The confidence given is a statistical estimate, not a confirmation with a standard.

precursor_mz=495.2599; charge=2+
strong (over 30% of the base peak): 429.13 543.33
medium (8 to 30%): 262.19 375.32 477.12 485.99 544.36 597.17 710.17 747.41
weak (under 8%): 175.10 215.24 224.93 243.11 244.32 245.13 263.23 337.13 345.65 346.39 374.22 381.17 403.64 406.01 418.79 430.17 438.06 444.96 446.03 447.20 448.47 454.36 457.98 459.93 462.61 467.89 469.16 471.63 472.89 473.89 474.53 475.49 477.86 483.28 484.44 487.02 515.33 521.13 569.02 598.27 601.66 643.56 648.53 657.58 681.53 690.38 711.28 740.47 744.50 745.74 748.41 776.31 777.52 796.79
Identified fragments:
| m/z | ion |
|---|---|
| 175.10 | y1 |
| 262.19 | y2 |
| 375.32 | y3 |
| 543.33 | y5 |
| 747.41 | y7 |
| 374.22 | y7 2+ |
| 447.20 | b4 |
| 429.13 | b4-H2O |
| 597.17 | b6-H2O |
| 485.99 | parent-H2O 2+ |
| 430.17 | b4-H2O isotope |
| 598.27 | b6-H2O isotope |
| 748.41 | y7 isotope |
What it could be:
#1 ELGM(+15.99)PALSR 99%
Modifications: oxidation on M4 | Formula: C41H72N12O14S | Calculated monoisotopic mass: 988.5012 Da | Mass error: +4.1 ppm | Share of listed intensity explained: 61% | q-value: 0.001 | From protein: Hydroxymethylglutaryl-CoA synthase (Tb08.11J15.640, Q57YL2) | Protein's organism: Trypanosoma brucei | Residues whose order the peaks leave open: E1-L2, G3-M4, P5-A6

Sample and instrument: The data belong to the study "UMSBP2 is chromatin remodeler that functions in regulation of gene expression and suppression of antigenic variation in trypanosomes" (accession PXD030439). The sample derives from Trypanosoma brucei. Sample conditions: material: cell lysate; treatment: affinity pull-down with TbUMSBP2 bait; extract: high-salt eluate, SDS-PAGE gel band, tryptic digest. For digestion, trypsin was used. Fragment spectra were generated by CID and measured on LTQ Orbitrap. Low-resolution MS/MS; allow 0.5 m/z on fragment masses.